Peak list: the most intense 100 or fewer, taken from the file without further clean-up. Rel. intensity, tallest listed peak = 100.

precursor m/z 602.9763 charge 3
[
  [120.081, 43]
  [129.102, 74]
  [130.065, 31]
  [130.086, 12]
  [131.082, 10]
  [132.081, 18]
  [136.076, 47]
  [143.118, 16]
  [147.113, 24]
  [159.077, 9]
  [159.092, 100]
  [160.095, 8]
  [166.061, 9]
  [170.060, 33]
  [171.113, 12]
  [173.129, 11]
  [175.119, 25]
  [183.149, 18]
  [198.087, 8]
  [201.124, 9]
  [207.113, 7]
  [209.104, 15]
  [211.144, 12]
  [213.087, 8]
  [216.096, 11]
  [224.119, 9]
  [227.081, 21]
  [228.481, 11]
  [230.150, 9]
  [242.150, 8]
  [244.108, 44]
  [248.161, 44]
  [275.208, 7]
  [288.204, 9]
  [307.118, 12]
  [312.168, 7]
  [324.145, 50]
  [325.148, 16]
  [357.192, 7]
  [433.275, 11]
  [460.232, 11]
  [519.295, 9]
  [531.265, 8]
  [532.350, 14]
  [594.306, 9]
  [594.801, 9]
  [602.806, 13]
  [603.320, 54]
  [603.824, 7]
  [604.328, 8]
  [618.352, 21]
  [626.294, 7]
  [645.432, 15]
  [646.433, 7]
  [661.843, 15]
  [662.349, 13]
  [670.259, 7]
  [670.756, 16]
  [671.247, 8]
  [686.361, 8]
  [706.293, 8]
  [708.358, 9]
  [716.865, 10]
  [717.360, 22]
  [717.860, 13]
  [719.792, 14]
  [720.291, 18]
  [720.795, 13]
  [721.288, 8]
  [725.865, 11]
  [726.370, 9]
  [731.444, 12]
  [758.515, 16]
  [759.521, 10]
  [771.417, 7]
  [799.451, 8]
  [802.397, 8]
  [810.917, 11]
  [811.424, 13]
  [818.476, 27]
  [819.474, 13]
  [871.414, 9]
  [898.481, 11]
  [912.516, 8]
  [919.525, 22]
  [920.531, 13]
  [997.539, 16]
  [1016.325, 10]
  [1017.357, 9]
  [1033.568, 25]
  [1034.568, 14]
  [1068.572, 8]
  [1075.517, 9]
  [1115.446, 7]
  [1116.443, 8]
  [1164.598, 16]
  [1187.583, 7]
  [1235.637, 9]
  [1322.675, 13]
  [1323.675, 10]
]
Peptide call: WGIQSAMNTSIVRDTK
Reliability: almost certain, 99%
Mods: none
Monoisotopic mass: 1805.9094 Da
Bond coverage: 14 of 15
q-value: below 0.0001
Protein: DnaJ homolog subfamily C member 11 (DNAJC11, Q9NVH1)
Residues: 274-289
Precursor neutral mass: 1805.907 Da
Assignments:
| m/z | ion |
|---|---|
| 147.113 | y1 |
| 248.161 | y2 |
| 519.295 | y4 |
| 618.352 | y5 |
| 731.444 | y6 |
| 818.476 | y7 |
| 919.525 | y8 |
| 1033.568 | y9 |
| 1164.598 | y10 |
| 1235.637 | y11 |
| 1322.675 | y12 |
| 661.843 | y12^2 |
| 725.865 | y13^2 |
| 810.917 | y15^2 |
| 244.108 | b2 |
| 357.192 | b3 |
| 129.102 | y1-H2O |
| 130.086 | y1-NH3 |
| 230.150 | y2-H2O |
| 716.865 | y13-H2O^2 |
| 717.360 | y13-NH3^2 |
| 802.397 | y15-NH3^2 |
| 626.294 | b6-NH3 |
| 159.092 | W immonium |
| 160.095 | W immonium 13C |
| 662.349 | y12^2 13C |
| 717.860 | y13-NH3^2 13C |
| 726.370 | y13^2 13C |
| 811.424 | y15^2 13C |
| 819.474 | y7 13C |
| 920.531 | y8 13C |
| 1034.568 | y9 13C |
| 1323.675 | y12 13C |

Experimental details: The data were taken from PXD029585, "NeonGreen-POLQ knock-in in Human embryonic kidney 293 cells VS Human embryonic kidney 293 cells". Sample from Homo sapiens. Conditions of this sample: strain: HEK-293T; material: nuclear extract; extract: mNeonGreen-Trap immunoprecipitation. Protease used: trypsin. MS/MS on Orbitrap Exploris 480, fragmentation by HCD.